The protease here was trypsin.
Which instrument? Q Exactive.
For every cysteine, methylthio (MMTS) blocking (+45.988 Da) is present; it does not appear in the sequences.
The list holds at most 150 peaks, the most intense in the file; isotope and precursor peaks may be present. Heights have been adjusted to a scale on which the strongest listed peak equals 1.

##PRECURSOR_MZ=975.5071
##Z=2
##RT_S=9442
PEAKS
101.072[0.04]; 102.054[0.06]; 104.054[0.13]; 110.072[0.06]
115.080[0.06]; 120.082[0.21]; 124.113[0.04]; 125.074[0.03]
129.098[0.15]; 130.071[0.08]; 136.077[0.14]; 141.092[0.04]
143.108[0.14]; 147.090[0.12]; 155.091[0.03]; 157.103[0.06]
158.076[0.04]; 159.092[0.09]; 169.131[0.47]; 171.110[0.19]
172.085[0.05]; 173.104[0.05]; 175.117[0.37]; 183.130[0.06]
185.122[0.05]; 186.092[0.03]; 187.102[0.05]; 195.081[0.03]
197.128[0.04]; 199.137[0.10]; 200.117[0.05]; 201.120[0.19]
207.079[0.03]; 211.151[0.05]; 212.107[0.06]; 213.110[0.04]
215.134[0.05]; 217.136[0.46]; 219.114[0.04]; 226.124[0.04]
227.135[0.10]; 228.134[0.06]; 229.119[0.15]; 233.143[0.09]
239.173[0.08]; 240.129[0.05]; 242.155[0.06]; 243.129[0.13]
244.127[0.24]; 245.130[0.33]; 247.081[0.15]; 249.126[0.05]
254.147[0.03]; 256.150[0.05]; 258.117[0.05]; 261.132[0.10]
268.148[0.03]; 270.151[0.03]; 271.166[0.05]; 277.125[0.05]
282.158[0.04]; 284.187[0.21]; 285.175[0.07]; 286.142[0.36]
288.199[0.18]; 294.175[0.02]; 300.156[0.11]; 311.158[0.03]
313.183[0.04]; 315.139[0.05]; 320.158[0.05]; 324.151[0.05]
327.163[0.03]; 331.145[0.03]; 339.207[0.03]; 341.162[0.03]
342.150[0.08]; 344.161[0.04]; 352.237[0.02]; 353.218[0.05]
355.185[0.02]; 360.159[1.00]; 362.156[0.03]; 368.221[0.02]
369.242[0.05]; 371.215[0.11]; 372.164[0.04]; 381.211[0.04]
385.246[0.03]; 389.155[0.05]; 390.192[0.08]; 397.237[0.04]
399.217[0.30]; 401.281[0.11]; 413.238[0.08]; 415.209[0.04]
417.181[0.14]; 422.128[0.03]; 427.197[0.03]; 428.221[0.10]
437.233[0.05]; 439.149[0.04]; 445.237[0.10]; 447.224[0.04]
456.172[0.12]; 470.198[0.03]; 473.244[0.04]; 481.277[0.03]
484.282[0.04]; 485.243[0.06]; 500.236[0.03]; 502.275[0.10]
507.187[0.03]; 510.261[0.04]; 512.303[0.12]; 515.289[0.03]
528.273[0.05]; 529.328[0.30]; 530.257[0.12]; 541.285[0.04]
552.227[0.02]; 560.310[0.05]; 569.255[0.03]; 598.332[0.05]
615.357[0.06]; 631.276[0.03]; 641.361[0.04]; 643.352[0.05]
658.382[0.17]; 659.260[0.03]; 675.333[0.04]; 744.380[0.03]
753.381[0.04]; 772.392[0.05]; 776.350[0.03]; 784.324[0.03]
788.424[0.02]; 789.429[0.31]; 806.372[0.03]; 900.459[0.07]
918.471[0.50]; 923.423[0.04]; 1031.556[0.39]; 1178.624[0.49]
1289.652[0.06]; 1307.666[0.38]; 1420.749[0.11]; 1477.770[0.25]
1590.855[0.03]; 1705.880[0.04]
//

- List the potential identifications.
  {"LMDLGLEFIEMEQIIR": 0.99}

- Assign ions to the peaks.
  - immonium Q, 101.072
- immonium E, 102.054
- immonium M, 104.054
- immonium F, 120.082
- y1, 175.117
- a2, 217.136
- internal DL, 229.119
- b2, 245.130
- internal DLG, 286.142
- y2, 288.199
- internal GLE, 300.156
- b3-H2O, 342.150
- b3, 360.159
- y3, 401.281
- internal LGLE, 413.238
- internal MDLG, 417.181
- internal GLEF, 447.224
- b4, 473.244
- b5, 530.257
- a6, 615.357
- y5-NH3, 641.361
- b6, 643.352
- y5, 658.382
- b7, 772.392
- y6, 789.429
- y7-H2O, 900.459
- y7, 918.471
- y8, 1031.556
- y9, 1178.624
- y10-H2O, 1289.652
- y10, 1307.666
- y11, 1420.749
- y12, 1477.770
- y13, 1590.855
- y14, 1705.880